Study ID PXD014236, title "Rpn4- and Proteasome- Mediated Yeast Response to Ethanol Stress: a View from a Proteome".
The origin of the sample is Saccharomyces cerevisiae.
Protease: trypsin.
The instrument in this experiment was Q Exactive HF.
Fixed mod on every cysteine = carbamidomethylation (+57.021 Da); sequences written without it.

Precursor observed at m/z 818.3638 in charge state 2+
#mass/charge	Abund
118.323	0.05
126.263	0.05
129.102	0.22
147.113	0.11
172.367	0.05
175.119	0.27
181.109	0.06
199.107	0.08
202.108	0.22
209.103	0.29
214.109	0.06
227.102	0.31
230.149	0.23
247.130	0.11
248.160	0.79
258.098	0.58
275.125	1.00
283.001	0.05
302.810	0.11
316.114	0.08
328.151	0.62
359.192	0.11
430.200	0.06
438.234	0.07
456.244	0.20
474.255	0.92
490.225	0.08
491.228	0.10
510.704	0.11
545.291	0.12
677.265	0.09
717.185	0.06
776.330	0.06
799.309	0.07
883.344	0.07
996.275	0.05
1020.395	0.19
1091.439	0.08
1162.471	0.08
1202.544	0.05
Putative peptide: HHATDDVEDAAPETK - firm, 99%
Modified residues: none
Formula: C67H102N20O28
Monoisotopic mass: 1634.7172 Da
Precursor mass error: -2.6 ppm
Share of listed intensity explained: 74%
Cleavages seen: 8 of 14
Specificity: one end was not made by the enzyme
Fragment ions:
129.10 → y1-H2O
147.11 → y1
181.11 → int HA-CO
199.11 → int PE-CO
209.10 → int HA
227.10 → int PE
230.15 → y2-H2O
247.13 → a2
248.16 → y2
275.13 → b2
316.11 → int EDA
328.15 → b3-H2O
359.19 → y3-H2O
456.24 → y4-H2O
474.26 → y4
510.70 → b9++
545.29 → y5
677.27 → b6
776.33 → b7
1020.40 → b9
1091.44 → b10
1162.47 → b11